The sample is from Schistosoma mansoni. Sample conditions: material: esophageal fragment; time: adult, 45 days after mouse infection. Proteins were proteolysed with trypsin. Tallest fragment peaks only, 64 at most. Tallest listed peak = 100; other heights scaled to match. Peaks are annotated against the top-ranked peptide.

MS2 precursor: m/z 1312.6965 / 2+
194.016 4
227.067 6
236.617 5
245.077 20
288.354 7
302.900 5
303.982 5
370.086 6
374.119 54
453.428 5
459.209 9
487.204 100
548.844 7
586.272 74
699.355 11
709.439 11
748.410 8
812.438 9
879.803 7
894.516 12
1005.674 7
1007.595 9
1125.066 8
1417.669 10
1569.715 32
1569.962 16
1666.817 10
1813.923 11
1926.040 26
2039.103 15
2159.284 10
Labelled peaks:
  709.44 y6
  894.52 y8
  1007.60 y9
  1926.04 y17
  2039.10 y18
  245.08 b2
  374.12 b3
  487.20 b4
  586.27 b5
  699.36 b6
  812.44 b7
  227.07 b2-H2O
  459.21 a4
ID: (ac)-SDELVLLDAQC(cam)AFILGQHQLALK
Confidence: 90%
Calculated monoisotopic mass: 2623.3680 Da
Precursor error: +4.0 ppm
Explained intensity: 69%
Backbone bonds with an ion: 9 of 22
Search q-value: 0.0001
From protein: Coatomer subunit epsilon (G4VG55)
Species: Schistosoma mansoni
Measured neutral mass: 2623.378 Da